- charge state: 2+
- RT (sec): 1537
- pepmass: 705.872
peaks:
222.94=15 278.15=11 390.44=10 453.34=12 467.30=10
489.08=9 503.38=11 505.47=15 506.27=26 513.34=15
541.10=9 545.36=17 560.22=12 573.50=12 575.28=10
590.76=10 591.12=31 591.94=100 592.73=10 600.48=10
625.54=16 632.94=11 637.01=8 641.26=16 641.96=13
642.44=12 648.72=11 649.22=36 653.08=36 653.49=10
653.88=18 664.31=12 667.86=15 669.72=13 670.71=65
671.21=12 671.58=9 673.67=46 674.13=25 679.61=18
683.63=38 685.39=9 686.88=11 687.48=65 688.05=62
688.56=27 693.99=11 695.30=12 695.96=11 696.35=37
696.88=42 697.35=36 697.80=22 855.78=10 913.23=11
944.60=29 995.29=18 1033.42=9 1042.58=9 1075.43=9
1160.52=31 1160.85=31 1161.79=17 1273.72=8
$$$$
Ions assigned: a2 = 222.94, b4 = 467.30, y4 = 545.36, y5 = 674.13, p-H2O++ = 696.88, y8 = 944.60, b9 = 995.29, y9-NH3 = 1042.58, y10 = 1160.52, y11 = 1273.72
Leading candidate: HITDAQAEELRK - high, 99%
Modifications: none; Calculated monoisotopic mass: 1409.7263 Da; Cleavages seen: 6 of 11; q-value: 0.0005; Observed mass: 1409.729 Da; Order not fixed by the main ion series: T3-D4, A5-A7, L10-K12

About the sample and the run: Species: Arabidopsis thaliana. Experimental condition: strain: Col-0; material: seedlings; time: 12 days growth; extract: Strep-Tactin affinity purification of TST-AGO1 complexes. Proteolysis was carried out with trypsin. Run on Orbitrap Fusion, fragmented with CID. The fragment scans are low resolution (about ±0.5 m/z).